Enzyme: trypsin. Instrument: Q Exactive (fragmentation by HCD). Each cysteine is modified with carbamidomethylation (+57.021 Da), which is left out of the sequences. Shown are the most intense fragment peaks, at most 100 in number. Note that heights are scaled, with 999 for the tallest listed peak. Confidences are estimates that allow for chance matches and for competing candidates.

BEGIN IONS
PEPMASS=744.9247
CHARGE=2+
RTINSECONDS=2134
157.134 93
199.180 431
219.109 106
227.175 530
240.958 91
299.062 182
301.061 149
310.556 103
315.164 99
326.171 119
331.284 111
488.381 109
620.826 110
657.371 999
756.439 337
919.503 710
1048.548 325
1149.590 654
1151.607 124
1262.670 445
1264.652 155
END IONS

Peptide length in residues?
13 residues.

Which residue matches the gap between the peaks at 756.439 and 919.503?
They sit 163.064 apart, and that matches tyrosine (Y) (residue mass 163.063).

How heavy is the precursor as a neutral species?
1487.835 Da, the result of (m/z minus 1.00728) times 2.

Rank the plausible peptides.
LIITEYVPNGTLR
Certainty: 0.99

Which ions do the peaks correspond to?
199.180: a2 | 227.175: b2 | 657.371: y6 | 756.439: y7 | 919.503: y8 | 1048.548: y9 | 1149.590: y10 | 1262.670: y11

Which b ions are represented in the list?
b2.

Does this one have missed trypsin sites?
Count: 0.

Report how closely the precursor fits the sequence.
m/z (calc) = 744.9247; error = 0.0 ppm.